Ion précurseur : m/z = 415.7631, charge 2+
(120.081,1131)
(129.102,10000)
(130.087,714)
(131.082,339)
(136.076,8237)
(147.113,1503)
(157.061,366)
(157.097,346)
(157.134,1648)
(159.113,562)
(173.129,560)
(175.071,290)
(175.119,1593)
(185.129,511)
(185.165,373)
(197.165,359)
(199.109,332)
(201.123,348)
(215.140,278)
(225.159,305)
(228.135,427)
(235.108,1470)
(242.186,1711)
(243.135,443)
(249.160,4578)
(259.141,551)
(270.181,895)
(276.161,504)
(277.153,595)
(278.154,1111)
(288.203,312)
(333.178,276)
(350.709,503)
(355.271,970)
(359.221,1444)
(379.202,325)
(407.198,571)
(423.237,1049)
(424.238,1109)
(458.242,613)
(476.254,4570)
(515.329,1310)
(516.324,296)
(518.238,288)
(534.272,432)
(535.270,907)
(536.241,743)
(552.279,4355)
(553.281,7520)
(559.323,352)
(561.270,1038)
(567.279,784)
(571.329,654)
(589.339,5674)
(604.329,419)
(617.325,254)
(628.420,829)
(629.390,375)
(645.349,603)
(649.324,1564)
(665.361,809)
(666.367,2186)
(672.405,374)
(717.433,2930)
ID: IKIPTMK
Assignment confidence: 0.99
Also possible: none found
Chemical formula: C38H71N9O9S
Precursor mass error: +2.5 ppm
Intensity explained: 37%
Cleavages seen: 6 of 6
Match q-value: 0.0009
Taxon: Mus musculus
Neutral mass: 829.512 Da
Order taken from the database: none
Interpreted peaks:
129.102  y1-18
130.087  y1-17
147.113  y1
225.159  b2-17
242.186  b2
278.154  y2
350.709  y6-17^2
355.271  b3
359.221  y6^2
379.202  y3
458.242  y4-18
476.254  y4
571.329  y5-18
589.339  y5
717.433  y6

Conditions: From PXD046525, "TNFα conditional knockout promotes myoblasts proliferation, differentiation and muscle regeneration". The sample was obtained from Mus musculus. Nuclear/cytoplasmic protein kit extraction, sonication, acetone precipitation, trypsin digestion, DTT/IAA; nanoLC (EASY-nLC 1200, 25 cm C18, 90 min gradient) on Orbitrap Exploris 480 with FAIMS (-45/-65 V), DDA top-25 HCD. Conditions of this sample: material: primary myoblasts; genotype: floxed control (Tnf flox); time: 2 days differentiation; extract: nuclear protein fraction. Digested with trypsin. Instrument: Orbitrap Exploris 480, HCD.